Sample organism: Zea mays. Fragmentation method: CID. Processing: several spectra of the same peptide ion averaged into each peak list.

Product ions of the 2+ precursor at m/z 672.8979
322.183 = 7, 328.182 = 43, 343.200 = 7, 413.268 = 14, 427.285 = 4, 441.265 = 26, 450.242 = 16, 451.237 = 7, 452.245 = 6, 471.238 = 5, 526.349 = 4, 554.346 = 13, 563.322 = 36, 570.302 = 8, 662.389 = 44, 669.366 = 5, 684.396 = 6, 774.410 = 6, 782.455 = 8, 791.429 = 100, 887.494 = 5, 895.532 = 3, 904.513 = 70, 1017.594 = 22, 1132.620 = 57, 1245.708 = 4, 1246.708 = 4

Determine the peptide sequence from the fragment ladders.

The precursor m/z of 672.8979 at charge 2+ translates to a neutral mass of 1343.781 Da.

Reading the y ions from the C-terminus, with water plus a proton (19.018) as the start:
y2 322.183: +303.165 = a gap (could be F + R, in either order)
y3 450.242: +128.059 = Q
y4 563.322: +113.080 = L/I
y5 662.389: +99.067 = V
y6 791.429: +129.040 = E
y7 904.513: +113.084 = L/I
y8 1017.594: +113.081 = L/I
y9 1132.620: +115.026 = D
y10 1245.708: +113.088 = L/I
Last y -> MH+ (whole peptide): 99.08 = V

In the b series, reading runs from the N-terminus and begins at a proton (1.007):
b(n) 328.182: +327.175 = a gap (residues unknown)
b(n) 441.265: +113.083 = L/I
b(n) 554.346: +113.081 = L/I
b(n) 782.455: +228.109 = a gap (could be D + L/I, or E + V, or M + P, in either order)
b(n) 895.532: +113.077 = L/I
Remaining mass between the last b ion and MH+ - H2O: 431.25 = a gap (residues unknown)

Putting the steps together: VLDLLEVLQ<303.165>. This is not a full sequence. L stands for leucine or isoleucine, which have the same mass.

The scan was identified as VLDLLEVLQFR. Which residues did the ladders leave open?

The gap of 303.165 is FR, calculated 303.170.
Whole peptide: calculated 1343.781 Da, measured 1343.781.

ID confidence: firm
Peak annotations:
| m/z | ion |
|---|---|
| 322.183 | y2 |
| 328.182 | b3 |
| 413.268 | a4 |
| 441.265 | b4 |
| 450.242 | y3 |
| 471.238 | int. DLLE |
| 526.349 | a5 |
| 554.346 | b5 |
| 563.322 | y4 |
| 662.389 | y5 |
| 774.410 | y6-NH3 |
| 782.455 | b7 |
| 791.429 | y6 |
| 887.494 | y7-NH3 |
| 895.532 | b8 |
| 904.513 | y7 |
| 1017.594 | y8 |
| 1132.620 | y9 |
| 1245.708 | y10 |
| 1246.708 | y10 iso1 |